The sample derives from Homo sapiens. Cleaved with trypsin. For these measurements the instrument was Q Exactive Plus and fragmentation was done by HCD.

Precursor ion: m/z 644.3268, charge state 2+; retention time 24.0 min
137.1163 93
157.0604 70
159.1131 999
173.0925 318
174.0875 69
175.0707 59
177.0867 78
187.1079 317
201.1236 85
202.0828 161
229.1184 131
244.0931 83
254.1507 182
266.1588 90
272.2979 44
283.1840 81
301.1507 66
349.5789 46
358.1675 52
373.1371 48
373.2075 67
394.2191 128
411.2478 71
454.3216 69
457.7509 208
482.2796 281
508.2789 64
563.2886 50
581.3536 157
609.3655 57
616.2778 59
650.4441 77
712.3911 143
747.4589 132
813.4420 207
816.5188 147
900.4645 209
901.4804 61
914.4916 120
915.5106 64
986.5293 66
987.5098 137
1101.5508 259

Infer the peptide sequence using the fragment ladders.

The precursor's neutral mass is 1286.639 Da, given m/z 644.3268 and charge 2+.

In the y series, reading runs from the C-terminus and begins at water plus a proton (19.018):
y? 283.1840: +264.1662 = a gap (residues unknown)
y? 411.2478: +128.0638 = Q
y? 482.2796: +71.0318 = A
y? 581.3536: +99.0740 = V
y? 712.3911: +131.0375 = M
y? 813.4420: +101.0509 = T
y? 900.4645: +87.0225 = S
y? 987.5098: +87.0453 = S
y? 1101.5508: +114.0410 = N
Beyond the last y ion, up to the whole peptide (MH+): 186.10 = perhaps W, or S + V (order unknown)

b series, read from the N-terminus, beginning at a proton (1.007):
b2 187.1079: +186.1006 = perhaps S + V (order unknown)
b3 301.1507: +114.0428 = N

Reading, N- to C-terminus: [186.1006]NSSTMVAQ[264.1662] (unresolved stretches are given as masses).

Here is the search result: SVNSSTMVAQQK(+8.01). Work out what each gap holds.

- SV: calculated 186.100, observed 186.1006
- QK(+8.01): calculated 264.168, observed 264.1662
Its calculated mass is 1286.638 Da, and the precursor gives 1286.639.

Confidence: 99%
Fragment matches: 137.1163 [y1-H2O], 157.0604 [internal SS-H2O], 159.1131 [a2], 174.0875 [internal NS-CO], 175.0707 [internal SS], 187.1079 [b2], 202.0828 [internal NS], 266.1588 [y2-NH3], 283.1840 [y2], 301.1507 [b3], 394.2191 [y3-NH3], 411.2478 [y3], 482.2796 [y4], 581.3536 [y5], 712.3911 [y6], 813.4420 [y7], 900.4645 [y8], 987.5098 [y9], 1101.5508 [y10]